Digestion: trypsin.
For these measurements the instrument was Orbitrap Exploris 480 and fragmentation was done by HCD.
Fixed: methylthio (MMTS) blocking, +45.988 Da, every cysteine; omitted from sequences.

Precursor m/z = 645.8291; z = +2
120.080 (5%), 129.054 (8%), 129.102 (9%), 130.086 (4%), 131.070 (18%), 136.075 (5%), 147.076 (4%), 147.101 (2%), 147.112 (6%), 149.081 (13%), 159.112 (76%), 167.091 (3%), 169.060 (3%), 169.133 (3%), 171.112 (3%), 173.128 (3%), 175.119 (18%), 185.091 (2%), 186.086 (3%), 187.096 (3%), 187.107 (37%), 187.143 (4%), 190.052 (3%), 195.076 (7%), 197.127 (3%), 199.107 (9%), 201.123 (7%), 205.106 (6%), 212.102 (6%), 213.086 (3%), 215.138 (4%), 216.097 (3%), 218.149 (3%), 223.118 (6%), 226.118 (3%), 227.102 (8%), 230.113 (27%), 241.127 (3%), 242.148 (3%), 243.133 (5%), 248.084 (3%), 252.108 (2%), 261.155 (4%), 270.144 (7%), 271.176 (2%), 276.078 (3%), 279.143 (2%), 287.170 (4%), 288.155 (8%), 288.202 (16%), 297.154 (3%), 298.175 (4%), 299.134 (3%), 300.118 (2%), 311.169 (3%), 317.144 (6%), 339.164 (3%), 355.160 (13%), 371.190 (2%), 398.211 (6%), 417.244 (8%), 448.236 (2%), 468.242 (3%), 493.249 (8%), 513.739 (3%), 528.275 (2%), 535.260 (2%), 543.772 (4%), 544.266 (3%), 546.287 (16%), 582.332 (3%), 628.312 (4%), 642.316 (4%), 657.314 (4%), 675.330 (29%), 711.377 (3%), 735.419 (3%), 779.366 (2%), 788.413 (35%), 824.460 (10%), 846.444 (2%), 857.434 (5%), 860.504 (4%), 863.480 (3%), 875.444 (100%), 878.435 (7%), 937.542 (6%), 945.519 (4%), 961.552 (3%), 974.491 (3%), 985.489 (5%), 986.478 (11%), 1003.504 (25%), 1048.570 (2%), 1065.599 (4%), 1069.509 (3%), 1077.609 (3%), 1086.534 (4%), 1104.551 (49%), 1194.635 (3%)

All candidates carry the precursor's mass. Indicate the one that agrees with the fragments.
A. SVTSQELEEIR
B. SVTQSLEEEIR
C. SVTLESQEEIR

Answer: B (SVTQSLEEEIR).

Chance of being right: 0.99
Peak identities: y1 +R (175.12), y2 +I (288.20), y3 +E (417.24), y4 +E (546.29), y5 +E (675.33), y6 +L (788.41), y7 +S (875.44), y8 +Q (1003.50), y9 +T (1104.55), b2 +SV (187.11), b3 +T (288.16), y2-NH3 (271.18), y4-H2O (528.28), y5-H2O (657.31), y7-H2O (857.43), y8-H2O (985.49), y8-NH3 (986.48), y8-H2O^2 (493.25), y9-H2O (1086.53), y9-H2O^2 (543.77), y9-NH3^2 (544.27), b3-H2O (270.14), a2 (159.11), internal VT-CO (173.13), internal VT (201.12), internal TQ-H2O (212.10), internal LE-CO (215.14), internal QS (216.10), internal TQ (230.11), internal LE (243.13), internal TQS-H2O (299.13), internal TQS (317.14)